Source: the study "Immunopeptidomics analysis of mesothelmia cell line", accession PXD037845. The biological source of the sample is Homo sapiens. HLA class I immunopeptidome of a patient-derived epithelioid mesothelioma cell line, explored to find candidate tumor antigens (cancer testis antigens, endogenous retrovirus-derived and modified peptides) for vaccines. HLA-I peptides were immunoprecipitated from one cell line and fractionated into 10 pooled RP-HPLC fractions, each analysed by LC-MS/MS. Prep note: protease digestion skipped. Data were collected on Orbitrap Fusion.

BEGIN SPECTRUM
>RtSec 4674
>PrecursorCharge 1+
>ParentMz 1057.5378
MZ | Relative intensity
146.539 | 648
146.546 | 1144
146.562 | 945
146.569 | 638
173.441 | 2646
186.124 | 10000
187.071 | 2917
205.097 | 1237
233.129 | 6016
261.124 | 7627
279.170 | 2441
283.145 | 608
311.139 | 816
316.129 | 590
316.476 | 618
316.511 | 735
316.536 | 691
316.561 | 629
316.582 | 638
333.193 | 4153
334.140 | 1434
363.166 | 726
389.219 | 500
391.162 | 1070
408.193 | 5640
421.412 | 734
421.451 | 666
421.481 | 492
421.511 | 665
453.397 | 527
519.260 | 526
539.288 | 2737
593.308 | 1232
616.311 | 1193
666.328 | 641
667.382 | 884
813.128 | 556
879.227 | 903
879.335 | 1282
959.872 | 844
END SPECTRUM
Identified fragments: y2 at 279.170; y4 at 539.288; y5 at 667.382; b2 at 187.071; b3 at 334.140; b4 at 391.162; b5 at 519.260; b6 at 616.311; a4 at 363.166
ID: GEFGKPYFI, confident, 99%
PTMs: none
Precursor mass error: +2.4 ppm
Cleavages seen: 6 of 8
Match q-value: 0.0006
From protein: Uracil-DNA glycosylase (UNG, P13051)
Location: 104-112
Organism: Homo sapiens